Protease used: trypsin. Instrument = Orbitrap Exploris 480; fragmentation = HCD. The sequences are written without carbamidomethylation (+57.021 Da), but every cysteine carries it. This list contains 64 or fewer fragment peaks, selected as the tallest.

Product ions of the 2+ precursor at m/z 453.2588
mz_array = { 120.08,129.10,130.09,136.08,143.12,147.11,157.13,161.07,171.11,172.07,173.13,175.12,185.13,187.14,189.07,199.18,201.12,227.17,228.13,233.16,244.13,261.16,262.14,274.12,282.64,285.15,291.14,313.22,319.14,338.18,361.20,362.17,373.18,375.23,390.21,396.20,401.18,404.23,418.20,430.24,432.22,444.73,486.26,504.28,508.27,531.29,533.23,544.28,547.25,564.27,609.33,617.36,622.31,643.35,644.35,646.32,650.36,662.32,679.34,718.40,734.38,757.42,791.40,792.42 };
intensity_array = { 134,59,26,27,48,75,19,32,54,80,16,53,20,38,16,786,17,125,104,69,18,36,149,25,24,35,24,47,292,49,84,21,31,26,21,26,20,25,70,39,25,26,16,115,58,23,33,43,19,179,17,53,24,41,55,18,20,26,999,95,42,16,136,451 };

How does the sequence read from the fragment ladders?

With a charge of 2+, the precursor at m/z 453.2588 amounts to 904.503 Da as a neutral molecule.

Stepping through the y ions from the C-terminus, beginning from water plus a proton (19.018):
y1 147.11: +128.09 = K
y2 262.14: +115.03 = D
y3 361.20: +99.06 = V
y4 508.27: +147.07 = F
y5 622.31: +114.04 = N
y6 679.34: +57.03 = G
y7 792.42: +113.08 = L/I
Beyond the last y ion, up to the whole peptide (MH+): 113.09 = L/I

Matched peptide: IIGNFVDK. Calculated mass: 904.502 Da. Caveat: nothing in these steps tells L from I.

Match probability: 99%
Peak annotations: imm(F) 120.08, y1-H2O+ 129.10, y1-NH3+ 130.09, int. IG-CO 143.12, y1+ 147.11, int. IG 171.11, int. GN 172.07, a2+ 199.18, b2+ 227.17, y2-H2O+ 244.13, y2+ 262.14, int. IGN 285.15, int. GNF 319.14, y3+ 361.20, int. FVD 362.17, int. GNFV 418.20, int. IGNF 432.22, y4+ 508.27, y5+ 622.31, y6-NH3+ 662.32, y6+ 679.34, y7+ 792.42